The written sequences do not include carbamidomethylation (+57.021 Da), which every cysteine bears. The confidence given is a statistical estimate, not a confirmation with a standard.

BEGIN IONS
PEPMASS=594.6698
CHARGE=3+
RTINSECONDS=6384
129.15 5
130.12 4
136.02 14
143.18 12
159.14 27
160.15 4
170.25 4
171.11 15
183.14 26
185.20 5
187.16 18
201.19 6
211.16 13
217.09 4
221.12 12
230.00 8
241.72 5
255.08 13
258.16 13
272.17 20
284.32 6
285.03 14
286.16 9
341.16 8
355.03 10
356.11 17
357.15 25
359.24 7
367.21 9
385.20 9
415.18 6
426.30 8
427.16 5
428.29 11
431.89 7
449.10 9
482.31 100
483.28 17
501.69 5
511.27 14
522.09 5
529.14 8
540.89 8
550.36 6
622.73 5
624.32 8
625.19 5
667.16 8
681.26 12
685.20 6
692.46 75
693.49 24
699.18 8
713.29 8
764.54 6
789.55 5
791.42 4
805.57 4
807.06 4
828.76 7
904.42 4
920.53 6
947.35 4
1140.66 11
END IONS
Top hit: AVWATIGYDLPLPLPR, very strong, 99%
PTMs: none | Calculated mass: 1780.9876 Da | Error: -0.0 ppm | Matched intensity: 58% | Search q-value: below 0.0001 | Residues whose order the peaks leave open: A1-V2, G7-Y8, P11-L12, P15-R16
Assignments:
- Y immonium, 136.02
- a2, 143.18
- W immonium, 159.14
- b2, 171.11
- y4(2+), 241.72
- y2-NH3, 255.08
- y2, 272.17
- b3, 357.15
- y3-H2O, 367.21
- y3, 385.20
- b4, 428.29
- b8(2+), 431.89
- y4, 482.31
- y4 M+1, 483.28
- b5-H2O, 511.27
- b5, 529.14
- b6-H2O, 624.32
- y6, 692.46
- y6 M+1, 693.49
- y13(2+), 713.29
- y7, 805.57
- y8, 920.53
- y10, 1140.66

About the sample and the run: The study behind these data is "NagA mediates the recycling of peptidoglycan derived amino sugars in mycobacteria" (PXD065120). Material from Mycolicibacterium smegmatis was analysed. Cells grown in 7H9 to OD600 0.8, lysed by lysozyme, bead-beating and sonication; proteins run briefly on SDS-PAGE, in-gel trypsin digestion; nanoLC on Orbitrap Fusion, HCD, label-free. The sample: material: whole cells; medium: Middlebrook 7H9; time: mid-exponential phase (OD600 0.8); genotype: wild type. The proteins underwent trypsin digestion. Measurements were performed with Orbitrap Fusion as the instrument. Fragments were measured at unit resolution, so match them within 0.5 m/z.